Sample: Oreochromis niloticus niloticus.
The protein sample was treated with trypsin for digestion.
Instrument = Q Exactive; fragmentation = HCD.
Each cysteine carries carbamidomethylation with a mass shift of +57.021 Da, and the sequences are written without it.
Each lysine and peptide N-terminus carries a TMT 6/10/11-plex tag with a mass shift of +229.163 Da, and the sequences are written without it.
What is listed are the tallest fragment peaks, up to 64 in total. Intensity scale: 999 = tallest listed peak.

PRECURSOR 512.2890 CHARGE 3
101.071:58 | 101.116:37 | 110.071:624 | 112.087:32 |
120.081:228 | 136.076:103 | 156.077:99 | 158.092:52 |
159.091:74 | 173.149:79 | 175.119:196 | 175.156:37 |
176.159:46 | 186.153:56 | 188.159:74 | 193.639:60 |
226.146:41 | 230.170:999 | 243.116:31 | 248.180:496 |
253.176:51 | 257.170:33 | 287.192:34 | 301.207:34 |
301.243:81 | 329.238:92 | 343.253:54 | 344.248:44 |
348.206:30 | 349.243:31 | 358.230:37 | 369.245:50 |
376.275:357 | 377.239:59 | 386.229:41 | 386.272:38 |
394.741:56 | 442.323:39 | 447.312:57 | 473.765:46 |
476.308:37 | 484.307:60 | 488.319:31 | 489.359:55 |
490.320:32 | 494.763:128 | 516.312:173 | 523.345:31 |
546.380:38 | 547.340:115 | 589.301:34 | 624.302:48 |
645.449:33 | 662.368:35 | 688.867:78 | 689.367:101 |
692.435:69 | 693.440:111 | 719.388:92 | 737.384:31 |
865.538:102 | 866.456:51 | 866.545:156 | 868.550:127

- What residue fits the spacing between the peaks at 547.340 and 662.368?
  With a residue mass of 115.027, aspartate (D) matches the gap of 115.028.

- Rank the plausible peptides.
  RFPWGDGNK
How sure: high
Also possible: none

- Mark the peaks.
  - imm R-NH3, 112.087
- imm F, 120.081
- imm W, 159.091
- b1(2+), 193.639
- intact tag, 230.170
- y1, 376.275
- b1, 386.272
- y2, 490.320
- b6(2+), 494.763
- b2-NH3, 516.312
- y3, 547.340
- y4, 662.368
- y5, 719.388

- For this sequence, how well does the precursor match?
  The calculated m/z equals 512.2892; accordingly, the error equals -0.4 ppm.

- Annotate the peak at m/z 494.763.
  Peak m/z 494.763 -> b6(2+): the first 6 residues (RFPWGD), charge 2+.

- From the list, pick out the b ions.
  b1 and b6.